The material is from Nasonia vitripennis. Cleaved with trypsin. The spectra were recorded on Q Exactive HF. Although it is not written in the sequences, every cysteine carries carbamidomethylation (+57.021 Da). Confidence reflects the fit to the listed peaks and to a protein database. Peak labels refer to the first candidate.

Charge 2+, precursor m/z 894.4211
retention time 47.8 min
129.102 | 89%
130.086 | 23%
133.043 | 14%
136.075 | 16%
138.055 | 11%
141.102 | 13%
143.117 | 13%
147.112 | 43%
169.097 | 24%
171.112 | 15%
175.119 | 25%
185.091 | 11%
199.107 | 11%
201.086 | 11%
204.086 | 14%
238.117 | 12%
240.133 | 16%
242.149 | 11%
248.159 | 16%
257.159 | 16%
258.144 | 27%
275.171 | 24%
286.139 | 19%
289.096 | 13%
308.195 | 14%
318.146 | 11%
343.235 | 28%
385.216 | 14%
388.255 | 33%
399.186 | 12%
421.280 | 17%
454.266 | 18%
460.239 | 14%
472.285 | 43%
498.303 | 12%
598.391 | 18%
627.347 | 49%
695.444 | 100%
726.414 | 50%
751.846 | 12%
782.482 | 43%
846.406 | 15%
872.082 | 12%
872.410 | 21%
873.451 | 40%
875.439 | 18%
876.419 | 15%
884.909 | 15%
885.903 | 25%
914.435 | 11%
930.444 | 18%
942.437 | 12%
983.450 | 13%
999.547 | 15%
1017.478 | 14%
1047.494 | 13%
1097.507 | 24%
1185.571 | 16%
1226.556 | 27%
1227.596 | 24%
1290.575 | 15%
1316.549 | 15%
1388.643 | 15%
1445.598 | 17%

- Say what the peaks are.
  y1 = 147.11; y3 = 343.24; y4 = 472.29; y7 = 846.41; y8 = 983.45; y9 = 1097.51; y10 = 1226.56; y12++ = 751.85; b2 = 171.11; b3 = 286.14; b8 = 942.44; b11 = 1316.55; b12 = 1445.60; y1-H2O = 129.10; y1-NH3 = 130.09; y4-H2O = 454.27; a2 = 143.12; a3 = 258.14; a8 = 914.44; parent-NH3++ = 885.90; Imm-C(cam) = 133.04; Imm-Y = 136.08

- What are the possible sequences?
  GIDYLENHCVDEPVK (near certain, 99%)
Further peaks fit a co-eluting peptide: LRDIEVM[+15.9949]CQECDNSESPPIIQK, charge 3, m/z 893.08; its peaks: y2 = 275.17; b3 = 385.22; y3 = 388.26; b4 = 498.30; y5 = 598.39; b5 = 627.35; y6 = 695.44; b6 = 726.41; b7 = 873.45; b10 = 1290.58